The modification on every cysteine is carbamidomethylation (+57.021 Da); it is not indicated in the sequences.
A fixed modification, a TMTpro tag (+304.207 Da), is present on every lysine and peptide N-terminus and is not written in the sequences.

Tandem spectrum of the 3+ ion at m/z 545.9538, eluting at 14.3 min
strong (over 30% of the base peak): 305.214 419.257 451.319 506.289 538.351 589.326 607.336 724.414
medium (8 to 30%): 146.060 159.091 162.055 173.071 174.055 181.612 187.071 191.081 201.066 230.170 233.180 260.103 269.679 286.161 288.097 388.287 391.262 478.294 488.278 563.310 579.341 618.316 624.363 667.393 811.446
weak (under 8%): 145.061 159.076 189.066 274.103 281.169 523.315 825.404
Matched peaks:
451.32,y1
538.35,y2
269.68,y2 2+
667.39,y3
724.41,y4
811.45,y5
419.26,b1
506.29,b2
607.34,b3
825.40,b4
488.28,b2-H2O
589.33,b3-H2O
391.26,a1
478.29,a2
579.34,a3
145.06,SG internal
159.08,GE-CO internal
187.07,GE internal
274.10,SGE internal
159.09,immonium W
305.21,cleaved tag
ID: NSTW[Dioxidation]SGESK [probable]
Elemental formula: C57[13C]14H112N14[15N]4O25 | Calculated monoisotopic mass: 1634.8397 Da | Precursor mass error: -0.1 ppm | Share of listed intensity explained: 73% | Cleavages seen: 8 of 8 | Source protein: Nucleolin (NCL, P19338) | Position in protein: 478-486 | Measured neutral mass: 1634.840 Da

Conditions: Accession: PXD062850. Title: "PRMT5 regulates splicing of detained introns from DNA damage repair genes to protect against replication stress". The sample under study is from Homo sapiens. Sample conditions: material: Merkel cell carcinoma cells. Digest: trypsin. Instrument and fragmentation method: Orbitrap Eclipse, HCD.